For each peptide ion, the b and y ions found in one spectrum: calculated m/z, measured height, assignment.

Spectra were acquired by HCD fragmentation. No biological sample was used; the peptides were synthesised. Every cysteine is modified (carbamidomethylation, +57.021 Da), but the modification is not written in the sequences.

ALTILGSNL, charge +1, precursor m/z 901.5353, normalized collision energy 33
132.102 5 y1
185.128 45 b2
246.145 8 y2
286.176 100 b3
333.177 4 y3
390.198 6 y4
399.260 62 b4
503.282 12 y5
512.344 16 b5
569.366 3 b6
770.441 3 b8

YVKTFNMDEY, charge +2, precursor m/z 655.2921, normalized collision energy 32
182.081 100 y1
263.139 24 b2
311.124 6 y2
391.234 7 b3
426.151 3 y3
442.720 1 b7^2
492.282 18 b4
500.234 4 b8^2
557.191 2 y4
639.350 8 b5
671.234 1 y5
753.393 19 b6
884.433 8 b7
919.350 1 y7
999.460 18 b8
1047.445 21 y8
1128.503 5 b9
1146.514 3 y9

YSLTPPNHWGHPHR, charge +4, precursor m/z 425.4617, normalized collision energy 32
137.082 12 y3^3
175.119 30 y1
205.119 20 y3^2
251.103 13 b2
312.178 9 y2
347.502 2 y8^3
379.853 13 y9^3
395.199 6 y6^2
409.231 60 y3
412.204 52 y10^3
445.887 2 y11^3
463.728 19 y7^2
465.234 3 b4
520.750 10 y8^2
546.290 9 y4
569.276 73 y9^2
603.311 32 y5
617.802 100 y10^2
668.326 12 y11^2
789.390 26 y6
926.449 8 y7
1040.492 6 y8
1137.545 12 y9